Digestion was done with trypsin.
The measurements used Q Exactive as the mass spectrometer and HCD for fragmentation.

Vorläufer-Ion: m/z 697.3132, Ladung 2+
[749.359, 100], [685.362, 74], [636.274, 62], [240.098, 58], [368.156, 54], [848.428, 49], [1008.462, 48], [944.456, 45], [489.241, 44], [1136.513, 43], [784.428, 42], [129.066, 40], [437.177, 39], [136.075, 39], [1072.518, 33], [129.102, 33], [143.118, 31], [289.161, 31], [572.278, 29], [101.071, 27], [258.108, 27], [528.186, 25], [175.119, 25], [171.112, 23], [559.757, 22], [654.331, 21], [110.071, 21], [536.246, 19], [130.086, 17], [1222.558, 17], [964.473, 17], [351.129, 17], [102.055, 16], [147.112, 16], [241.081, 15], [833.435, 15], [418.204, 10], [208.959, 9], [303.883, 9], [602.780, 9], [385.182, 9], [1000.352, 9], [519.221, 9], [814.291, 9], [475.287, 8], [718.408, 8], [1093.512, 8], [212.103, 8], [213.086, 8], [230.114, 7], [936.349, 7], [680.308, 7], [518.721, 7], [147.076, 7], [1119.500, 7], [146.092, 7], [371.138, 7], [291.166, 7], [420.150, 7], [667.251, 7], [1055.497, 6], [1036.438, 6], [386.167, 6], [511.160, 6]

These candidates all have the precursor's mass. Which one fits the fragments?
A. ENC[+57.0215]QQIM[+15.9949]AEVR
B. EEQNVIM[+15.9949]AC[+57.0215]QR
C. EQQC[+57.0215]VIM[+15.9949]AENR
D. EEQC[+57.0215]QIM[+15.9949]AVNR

C (EQQC[+57.0215]VIM[+15.9949]AENR). How many b and y ions match? 1 for A, 1 for B, 11 for C and 2 for D.

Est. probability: 99%
Peak identities: immonium Q at 101.07, a(1) at 102.06, y(1) at 175.12, a(2) at 230.11, b(2)-H2O at 240.10, b(2)-NH3 at 241.08, b(2) at 258.11, y(2) at 289.16, b(3)-H2O at 368.16, b(3) at 386.17, y(3) at 418.20, y(4) at 489.24, b(4)-H2O at 528.19, y(9)-H2O(2+) at 559.76, y(5)-CH4SO at 572.28, y(5) at 636.27, y(6)-CH4SO at 685.36, y(6) at 749.36, y(7)-CH4SO at 784.43, y(7) at 848.43, y(8)-CH4SO at 944.46, y(8) at 1008.46, y(9)-CH4SO at 1072.52, y(9)-NH3 at 1119.50, y(9) at 1136.51